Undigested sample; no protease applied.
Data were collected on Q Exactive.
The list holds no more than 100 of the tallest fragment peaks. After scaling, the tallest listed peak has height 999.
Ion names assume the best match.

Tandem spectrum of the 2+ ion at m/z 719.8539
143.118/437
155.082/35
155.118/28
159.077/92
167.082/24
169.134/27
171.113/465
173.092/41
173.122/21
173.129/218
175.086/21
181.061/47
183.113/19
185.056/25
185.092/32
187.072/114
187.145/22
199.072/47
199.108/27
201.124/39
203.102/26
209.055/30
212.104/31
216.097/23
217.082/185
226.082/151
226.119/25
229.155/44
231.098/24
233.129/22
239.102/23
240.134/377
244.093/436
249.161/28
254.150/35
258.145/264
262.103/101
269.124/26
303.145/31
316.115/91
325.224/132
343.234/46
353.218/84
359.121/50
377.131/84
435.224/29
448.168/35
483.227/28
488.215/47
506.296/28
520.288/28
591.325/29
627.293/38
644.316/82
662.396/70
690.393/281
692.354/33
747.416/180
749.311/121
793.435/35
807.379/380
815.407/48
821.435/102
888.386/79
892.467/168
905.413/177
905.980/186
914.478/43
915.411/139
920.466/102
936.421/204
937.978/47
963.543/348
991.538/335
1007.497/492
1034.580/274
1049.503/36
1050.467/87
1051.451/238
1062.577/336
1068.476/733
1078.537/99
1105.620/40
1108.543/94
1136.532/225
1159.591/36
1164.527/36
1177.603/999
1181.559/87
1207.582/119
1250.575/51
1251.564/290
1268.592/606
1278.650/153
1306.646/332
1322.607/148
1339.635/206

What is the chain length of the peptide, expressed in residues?
Peptide length = 13 residues.

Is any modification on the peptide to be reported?
Modifications to report: none.

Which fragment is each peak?
1177.603 b11 | 1068.476 y9 | 1268.592 y11 | 171.113 b2 | 143.118 a2 | 244.093 y2-H2O | 240.134 b3-H2O | 963.543 a9 | 1062.577 b10 | 991.538 b9 | 1306.646 b12 | 1251.564 y11-NH3 | 690.393 b6 | 1034.580 a10 | 258.145 b3 | 1051.451 y9-NH3 | 173.129 int. SI-CO | 1339.635 y12 | 747.416 b7 | 905.413 y8 | 1278.650 a12 | 1322.607 y12-NH3 | 749.311 y7 | 187.072 int. AD | 262.103 y2 | 159.077 int. AS | 316.115 int. ADE | 1181.559 y10 | 1050.467 y9-H2O | 353.218 b4-H2O | 377.131 y3 | 888.386 y8-NH3 | 662.396 a6 | 1250.575 y11-H2O | 359.121 y3-H2O | 201.124 int. SI | 1164.527 y10-NH3 | 1159.591 b11-H2O | 155.082 int. GP | 448.168 y4 | 435.224 int. ASIY | 520.288 int. SIYR | 183.113 int. SI-H2O

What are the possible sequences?
VASIYRGPFADEN
Reliability: 0.99
Not ruled out: none

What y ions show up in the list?
y2, y3, y4, y7, y8, y9, y10, y11 and y12.

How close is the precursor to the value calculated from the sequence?
The m/z should be 719.8517 in theory, so the error is +3.1 ppm.

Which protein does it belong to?
Peptidyl-prolyl cis-trans isomerase H (Ppih, Q9D868, Mus musculus), residues 87 to 99 (shared; other genes: 3).